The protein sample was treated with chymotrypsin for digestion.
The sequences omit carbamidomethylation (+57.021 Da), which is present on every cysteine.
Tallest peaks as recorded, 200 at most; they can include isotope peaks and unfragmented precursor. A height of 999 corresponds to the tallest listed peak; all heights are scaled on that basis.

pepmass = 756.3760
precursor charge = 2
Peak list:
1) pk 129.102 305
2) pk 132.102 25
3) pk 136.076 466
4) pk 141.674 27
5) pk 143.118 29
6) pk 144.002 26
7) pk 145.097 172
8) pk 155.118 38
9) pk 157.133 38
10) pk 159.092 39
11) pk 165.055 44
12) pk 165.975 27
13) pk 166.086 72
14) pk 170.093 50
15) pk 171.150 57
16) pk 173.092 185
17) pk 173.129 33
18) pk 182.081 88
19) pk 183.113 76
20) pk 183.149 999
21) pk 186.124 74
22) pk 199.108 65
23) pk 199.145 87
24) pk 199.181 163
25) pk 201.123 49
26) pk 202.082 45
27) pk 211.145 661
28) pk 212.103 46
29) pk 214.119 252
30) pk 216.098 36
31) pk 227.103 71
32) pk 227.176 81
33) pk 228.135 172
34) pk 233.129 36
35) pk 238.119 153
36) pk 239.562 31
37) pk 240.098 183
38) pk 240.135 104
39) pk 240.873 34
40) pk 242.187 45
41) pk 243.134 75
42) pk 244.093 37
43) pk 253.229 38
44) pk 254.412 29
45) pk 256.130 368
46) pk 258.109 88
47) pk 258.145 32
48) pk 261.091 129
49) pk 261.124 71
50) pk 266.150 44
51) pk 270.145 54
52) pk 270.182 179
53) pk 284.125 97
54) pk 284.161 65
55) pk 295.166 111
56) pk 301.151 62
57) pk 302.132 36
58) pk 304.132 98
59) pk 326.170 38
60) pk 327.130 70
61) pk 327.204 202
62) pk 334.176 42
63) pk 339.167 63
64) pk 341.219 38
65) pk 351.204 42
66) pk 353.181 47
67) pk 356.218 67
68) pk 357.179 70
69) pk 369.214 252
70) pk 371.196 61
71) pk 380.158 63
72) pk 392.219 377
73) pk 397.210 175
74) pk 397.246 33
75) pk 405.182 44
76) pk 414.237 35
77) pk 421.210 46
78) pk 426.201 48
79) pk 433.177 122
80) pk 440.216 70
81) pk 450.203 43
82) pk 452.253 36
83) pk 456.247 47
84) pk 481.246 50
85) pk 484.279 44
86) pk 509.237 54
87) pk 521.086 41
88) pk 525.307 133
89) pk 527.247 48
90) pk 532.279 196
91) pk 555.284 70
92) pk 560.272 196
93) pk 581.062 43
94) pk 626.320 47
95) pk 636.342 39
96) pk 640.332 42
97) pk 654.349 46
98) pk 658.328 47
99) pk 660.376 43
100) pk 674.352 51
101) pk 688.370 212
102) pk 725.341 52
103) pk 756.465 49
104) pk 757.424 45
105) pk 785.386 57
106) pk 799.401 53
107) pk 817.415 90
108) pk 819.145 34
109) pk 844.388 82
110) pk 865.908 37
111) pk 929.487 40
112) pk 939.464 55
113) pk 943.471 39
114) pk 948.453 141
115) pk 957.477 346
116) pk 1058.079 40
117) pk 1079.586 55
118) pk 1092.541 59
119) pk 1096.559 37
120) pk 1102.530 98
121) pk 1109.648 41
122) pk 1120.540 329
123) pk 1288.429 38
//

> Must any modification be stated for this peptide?
No, nothing to report.

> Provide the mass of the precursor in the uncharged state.
Subtract 1.00728 from the m/z and multiply the result by 2: 1510.737 Da.

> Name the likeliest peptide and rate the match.
TAMEKPEGLYPIY, 99%

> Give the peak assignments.
182.081: y1, 295.166: y2, 392.219: y3, 555.284: y4, 1079.586: y9, 173.092: b2, 304.132: b3, 433.177: b4, 658.328: b6, 844.388: b8, 957.477: b9, 1120.540: b10, 939.464: b9-H2O, 1102.530: b10-H2O, 145.097: a2, 405.182: a4, 929.487: a9, 1092.541: a10, 284.125: internal PEG, 334.176: internal GLY, 397.210: internal PEGL, 560.272: internal PEGLY, 136.076: imm. Y

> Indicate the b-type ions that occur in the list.
b2, b3, b4, b6, b8, b9 and b10.